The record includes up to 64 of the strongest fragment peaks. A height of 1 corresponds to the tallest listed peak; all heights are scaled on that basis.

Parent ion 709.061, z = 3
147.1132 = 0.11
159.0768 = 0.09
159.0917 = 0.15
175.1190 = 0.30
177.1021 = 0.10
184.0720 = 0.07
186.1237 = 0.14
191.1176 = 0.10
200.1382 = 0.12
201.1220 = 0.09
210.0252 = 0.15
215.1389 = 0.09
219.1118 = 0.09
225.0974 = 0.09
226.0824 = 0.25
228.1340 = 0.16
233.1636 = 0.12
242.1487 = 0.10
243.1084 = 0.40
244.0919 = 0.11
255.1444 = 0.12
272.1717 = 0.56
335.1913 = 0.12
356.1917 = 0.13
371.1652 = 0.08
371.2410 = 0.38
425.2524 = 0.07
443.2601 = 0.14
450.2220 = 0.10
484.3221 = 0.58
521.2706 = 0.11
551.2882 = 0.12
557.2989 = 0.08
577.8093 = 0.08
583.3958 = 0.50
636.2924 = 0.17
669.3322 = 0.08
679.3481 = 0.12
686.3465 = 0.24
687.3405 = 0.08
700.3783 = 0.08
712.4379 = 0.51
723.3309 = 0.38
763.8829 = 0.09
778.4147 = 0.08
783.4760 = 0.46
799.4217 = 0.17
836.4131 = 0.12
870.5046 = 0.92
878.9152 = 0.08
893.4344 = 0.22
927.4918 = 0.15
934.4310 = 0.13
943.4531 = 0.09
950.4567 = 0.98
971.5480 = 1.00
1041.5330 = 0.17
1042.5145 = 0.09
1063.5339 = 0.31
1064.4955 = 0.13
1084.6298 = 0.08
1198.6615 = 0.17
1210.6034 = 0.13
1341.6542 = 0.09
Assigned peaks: 175.1190 [y1]; 272.1717 [y2]; 371.2410 [y3]; 186.1237 [y3++]; 484.3221 [y4]; 583.3958 [y5]; 712.4379 [y6]; 783.4760 [y7]; 870.5046 [y8]; 971.5480 [y9]; 1084.6298 [y10]; 1198.6615 [y11]; 443.2601 [b5]; 557.2989 [b6]; 686.3465 [b7]; 799.4217 [b8]; 927.4918 [b9]; 1041.5330 [b10]; 521.2706 [b10++]; 577.8093 [b11++]; 255.1444 [y2-NH3]; 425.2524 [b5-H2O]; 669.3322 [b7-NH3]; 159.0768 [internal SA]; 200.1382 [internal NL-CO]; 201.1220 [internal TV]; 215.1389 [internal LT]; 226.0824 [internal NE-H2O]; 228.1340 [internal NL]; 242.1487 [internal LQ]; 243.1084 [internal QN]; 244.0919 [internal NE]; 356.1917 [internal LQN]
Likeliest peptide: GGKTVNELQNLTSAEVIVPR
ID confidence: firm
Close rivals: none found
Modifications: none
Formula: C91H157N27O31
Bond coverage: 15 of 19
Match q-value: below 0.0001
Neutral mass: 2124.161 Da

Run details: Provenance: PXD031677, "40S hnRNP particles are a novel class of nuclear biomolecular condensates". This one is from Homo sapiens. Proteins were proteolysed with trypsin.